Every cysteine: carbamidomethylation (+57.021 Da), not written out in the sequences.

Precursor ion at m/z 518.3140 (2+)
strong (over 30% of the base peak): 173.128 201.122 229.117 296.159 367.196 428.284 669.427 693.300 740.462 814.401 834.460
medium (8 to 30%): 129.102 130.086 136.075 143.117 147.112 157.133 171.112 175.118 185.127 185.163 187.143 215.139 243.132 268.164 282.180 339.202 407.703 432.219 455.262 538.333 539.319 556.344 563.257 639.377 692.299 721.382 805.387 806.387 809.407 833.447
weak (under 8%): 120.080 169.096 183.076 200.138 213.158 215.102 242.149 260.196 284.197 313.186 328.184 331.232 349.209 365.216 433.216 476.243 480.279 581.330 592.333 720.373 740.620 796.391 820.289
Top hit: [Glu->pyro-Glu]-EAIALQPALK [moderate]
Observed mass: 1034.613 Da
Identified fragments: y1 at 147.11, y2 at 260.20, y3 at 331.23, y4 at 428.28, y5 at 556.34, y6 at 669.43, y7 at 740.46, b2 at 183.08, b3 at 296.16, b4 at 367.20, b5 at 480.28, y1-18 at 129.10, y1-17 at 130.09, y5-17 at 539.32, a3 at 268.16, a4 at 339.20, int PAL at 282.18, int ALQ at 313.19

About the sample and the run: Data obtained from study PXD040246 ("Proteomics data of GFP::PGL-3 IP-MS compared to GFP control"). Organism: Caenorhabditis elegans. Immunoprecipitation-mass spectrometry was used to identify protein components of PGL granules in heat-stressed Caenorhabditis elegans embryos. GFP::PGL-3 was pulled down with GFP-Trap beads from extracts of embryos grown at 26 °C and compared with a GFP-only control pull-down. Recorded for this sample: material: embryos; treatment: heat stress (26 °C); extract: GFP-Trap immunoprecipitation. Digestion protease: trypsin. Data were collected with HCD fragmentation on Orbitrap Exploris 480.